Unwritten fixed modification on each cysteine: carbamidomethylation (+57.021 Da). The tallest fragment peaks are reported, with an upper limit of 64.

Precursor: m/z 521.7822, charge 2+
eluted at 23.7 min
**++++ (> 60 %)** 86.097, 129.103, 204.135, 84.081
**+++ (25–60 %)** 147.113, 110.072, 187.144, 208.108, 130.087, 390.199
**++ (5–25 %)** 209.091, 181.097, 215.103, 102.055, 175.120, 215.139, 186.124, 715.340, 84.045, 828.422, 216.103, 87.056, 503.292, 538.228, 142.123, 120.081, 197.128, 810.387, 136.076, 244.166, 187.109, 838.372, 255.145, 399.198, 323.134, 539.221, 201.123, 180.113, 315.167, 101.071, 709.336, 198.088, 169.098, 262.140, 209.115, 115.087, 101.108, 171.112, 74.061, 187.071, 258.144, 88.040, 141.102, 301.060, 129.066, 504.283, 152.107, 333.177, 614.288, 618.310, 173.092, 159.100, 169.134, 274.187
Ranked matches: {"LTLTNTHDK": "90%", "LTITNTHDK": "5%"}
I/L variants: identical fragment masses.
Monoisotopic mass: 1041.5455 Da; Precursor mass error: +4.2 ppm; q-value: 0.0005; Observed mass: 1041.550 Da; Residues the ladder does not order: L1-T2, N5-T6
Peak labels (best match):
147.11 → y1
262.14 → y2
399.20 → y3
614.29 → y5
715.34 → y6
828.42 → y7
215.14 → b2
129.10 → y1-H2O
130.09 → y1-NH3
197.13 → b2-H2O
187.14 → a2
74.06 → Imm-T
84.08 → Imm-K-NH3
86.10 → Imm-L/I
87.06 → Imm-N
88.04 → Imm-D
101.11 → Imm-K
110.07 → Imm-H

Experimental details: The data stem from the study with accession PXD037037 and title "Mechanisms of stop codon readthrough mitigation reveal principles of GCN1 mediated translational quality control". Organisms in this study: Caenorhabditis elegans and Homo sapiens. Protein digestion was performed with trypsin. MS instrument: Q Exactive HF | fragmentation: HCD.